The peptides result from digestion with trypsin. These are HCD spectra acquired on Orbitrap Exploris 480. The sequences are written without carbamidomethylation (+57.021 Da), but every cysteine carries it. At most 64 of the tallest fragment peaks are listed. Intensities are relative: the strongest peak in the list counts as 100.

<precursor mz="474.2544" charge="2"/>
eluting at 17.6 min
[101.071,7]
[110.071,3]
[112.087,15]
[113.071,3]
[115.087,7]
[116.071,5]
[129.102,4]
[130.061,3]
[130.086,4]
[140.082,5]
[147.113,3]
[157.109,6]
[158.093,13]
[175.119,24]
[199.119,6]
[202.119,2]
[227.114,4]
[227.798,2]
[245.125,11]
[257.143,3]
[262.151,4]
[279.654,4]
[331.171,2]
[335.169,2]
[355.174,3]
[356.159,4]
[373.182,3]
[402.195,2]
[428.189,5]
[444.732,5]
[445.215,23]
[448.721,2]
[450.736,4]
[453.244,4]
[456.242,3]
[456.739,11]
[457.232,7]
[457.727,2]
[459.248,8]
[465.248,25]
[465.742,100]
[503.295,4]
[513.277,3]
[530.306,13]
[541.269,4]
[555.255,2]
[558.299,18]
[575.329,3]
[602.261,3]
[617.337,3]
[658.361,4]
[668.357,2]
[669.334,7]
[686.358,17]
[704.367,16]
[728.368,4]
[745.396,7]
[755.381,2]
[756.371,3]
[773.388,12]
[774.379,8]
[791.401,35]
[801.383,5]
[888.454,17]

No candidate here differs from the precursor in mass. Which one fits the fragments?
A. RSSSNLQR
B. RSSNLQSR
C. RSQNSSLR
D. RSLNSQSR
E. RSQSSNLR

Answer: B
Matched b and y ions per candidate: 7 for A, 12 for B, 4 for C, 8 for D and 4 for E.

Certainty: 0.99
Fragment assignments:
465.742: p-NH3++
791.401: y7
465.248: p-H2O++
175.119: y1
445.215: b4
558.299: b5
686.358: b6
704.367: y6
112.087: imm R-NH3
530.306: a5
158.093: y1-NH3
773.388: b7
245.125: y2-NH3
774.379: y7-NH3
745.396: a7
669.334: b6-NH3
101.071: imm Q
157.109: y1-H2O
428.189: b4-NH3
658.361: a6
227.114: b2-NH3
262.151: y2
541.269: b5-NH3
503.295: y4
279.654: b5++
373.182: y3-NH3
756.371: b7-NH3
617.337: y5
402.195: int(SSNL)
755.381: b7-H2O
331.171: b3
335.169: b6-NH3++